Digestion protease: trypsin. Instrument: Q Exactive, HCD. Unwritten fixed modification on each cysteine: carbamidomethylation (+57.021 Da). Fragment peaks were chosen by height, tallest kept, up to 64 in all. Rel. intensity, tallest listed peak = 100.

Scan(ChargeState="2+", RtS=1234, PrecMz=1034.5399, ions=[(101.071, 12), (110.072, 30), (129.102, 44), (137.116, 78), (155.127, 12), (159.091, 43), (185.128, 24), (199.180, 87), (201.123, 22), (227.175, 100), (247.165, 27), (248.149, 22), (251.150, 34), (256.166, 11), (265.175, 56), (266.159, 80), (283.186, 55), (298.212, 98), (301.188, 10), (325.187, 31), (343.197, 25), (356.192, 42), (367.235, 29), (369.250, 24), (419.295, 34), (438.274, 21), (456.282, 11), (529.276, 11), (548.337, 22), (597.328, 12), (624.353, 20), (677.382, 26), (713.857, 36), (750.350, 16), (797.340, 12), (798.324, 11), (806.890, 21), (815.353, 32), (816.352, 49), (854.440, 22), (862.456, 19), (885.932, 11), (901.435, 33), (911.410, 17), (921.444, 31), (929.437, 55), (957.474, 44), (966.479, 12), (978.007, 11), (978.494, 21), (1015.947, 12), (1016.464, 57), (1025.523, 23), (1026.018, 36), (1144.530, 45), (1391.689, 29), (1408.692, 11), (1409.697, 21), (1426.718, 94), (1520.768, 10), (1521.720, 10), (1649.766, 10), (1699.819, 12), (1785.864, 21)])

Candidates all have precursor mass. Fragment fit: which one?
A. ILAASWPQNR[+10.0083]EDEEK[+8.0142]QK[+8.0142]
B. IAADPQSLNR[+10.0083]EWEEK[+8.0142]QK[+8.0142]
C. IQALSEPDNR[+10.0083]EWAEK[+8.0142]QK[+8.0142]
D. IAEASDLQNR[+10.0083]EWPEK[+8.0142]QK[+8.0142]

It is A, ILAASWPQNR[+10.0083]EDEEK[+8.0142]QK[+8.0142].

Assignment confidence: very strong, 99%
Peak assignments:
101.071  imm. Q
137.116  y1-H2O
155.127  y1
159.091  imm. W
185.128  internal-LA
199.180  a2
227.175  b2
256.166  internal-LAA
265.175  y2-H2O
266.159  y2-NH3
283.186  y2
298.212  b3
343.197  internal-LAAS
369.250  b4
419.295  y3
438.274  b5-H2O
456.282  b5
548.337  y4
624.353  b6-H2O
677.382  y5
713.857  y11++
806.890  y12++
885.932  y14++
921.444  y7
957.474  b16++
978.007  y16++
1025.523  p-H2O++
1026.018  p-NH3++
1391.689  b12
1408.692  y11-H2O
1409.697  y11-NH3
1426.718  y11
1649.766  b14
1699.819  y13
1785.864  b15